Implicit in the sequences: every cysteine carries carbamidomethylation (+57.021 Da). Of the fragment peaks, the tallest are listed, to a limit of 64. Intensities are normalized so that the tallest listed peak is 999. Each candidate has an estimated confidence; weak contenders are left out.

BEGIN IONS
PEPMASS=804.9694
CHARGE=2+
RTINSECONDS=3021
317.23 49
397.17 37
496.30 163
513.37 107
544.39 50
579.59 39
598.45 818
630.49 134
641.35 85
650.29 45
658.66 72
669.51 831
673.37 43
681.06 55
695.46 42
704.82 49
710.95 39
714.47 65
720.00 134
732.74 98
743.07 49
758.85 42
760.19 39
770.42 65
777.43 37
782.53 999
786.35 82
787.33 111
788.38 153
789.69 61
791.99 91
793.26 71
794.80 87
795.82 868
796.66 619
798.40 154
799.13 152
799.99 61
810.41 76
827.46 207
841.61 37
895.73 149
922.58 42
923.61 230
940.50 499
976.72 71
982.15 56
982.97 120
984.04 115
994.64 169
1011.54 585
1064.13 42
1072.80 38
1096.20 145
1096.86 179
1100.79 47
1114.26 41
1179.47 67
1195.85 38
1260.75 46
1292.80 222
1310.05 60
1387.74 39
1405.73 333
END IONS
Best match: AVENVNSIIAPALLGK (very high)
Molecular formula: C72H125N19O22 | Intensity explained: 67% | Bond coverage: 10 of 15 | Measured neutral mass: 1607.924 Da
Fragment matches: 317.23 y3, 397.17 b4-NH3, 496.30 b5-NH3, 513.37 b5, 598.45 y6, 669.51 y7, 714.47 b7, 720.00 y14(2+), 782.53 y8, 795.82 precursor-H2O(2+), 810.41 b8-NH3, 827.46 b8, 895.73 y9, 922.58 b9-H2O, 923.61 b9-NH3, 940.50 b9, 982.97 y10, 994.64 b10-NH3, 1011.54 b10, 1096.86 y11, 1195.85 y12, 1292.80 b13, 1387.74 b14-H2O, 1405.73 b14

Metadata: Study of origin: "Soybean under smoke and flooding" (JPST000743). Conditions of this sample: organism: Glycine max. The digestion used trypsin. Acquired on LTQ Orbitrap. Expect fragment mass errors of up to 0.5 m/z.